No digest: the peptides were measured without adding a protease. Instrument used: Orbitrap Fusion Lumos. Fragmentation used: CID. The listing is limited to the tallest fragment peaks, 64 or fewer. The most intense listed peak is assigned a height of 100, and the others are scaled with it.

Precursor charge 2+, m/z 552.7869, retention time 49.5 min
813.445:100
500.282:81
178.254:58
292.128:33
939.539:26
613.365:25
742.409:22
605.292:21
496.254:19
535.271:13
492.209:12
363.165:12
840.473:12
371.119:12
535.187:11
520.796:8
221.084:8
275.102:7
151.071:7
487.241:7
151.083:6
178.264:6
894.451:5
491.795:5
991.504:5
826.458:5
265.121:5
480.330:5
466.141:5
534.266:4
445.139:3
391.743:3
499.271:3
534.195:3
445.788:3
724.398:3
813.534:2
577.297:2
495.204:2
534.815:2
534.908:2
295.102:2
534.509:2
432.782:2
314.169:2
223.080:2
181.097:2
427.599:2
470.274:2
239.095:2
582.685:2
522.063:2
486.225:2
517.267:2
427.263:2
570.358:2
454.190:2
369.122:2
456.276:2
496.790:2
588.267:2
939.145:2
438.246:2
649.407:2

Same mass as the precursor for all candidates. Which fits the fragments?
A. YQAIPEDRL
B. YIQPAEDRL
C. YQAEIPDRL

Candidate C. Count the b and y ions that match: 5 for A, 1 for B and 9 for C.

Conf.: 0.99
Matched peaks: b(2)-17 at 275.102; b(2) at 292.128; int. AEI at 314.169; b(3) at 363.165; b(8)^2 at 487.241; b(4) at 492.209; y(4) at 500.282; a(5) at 577.297; b(5)-17 at 588.267; b(5) at 605.292; y(5) at 613.365; y(6)-18 at 724.398; y(6) at 742.409; y(7) at 813.445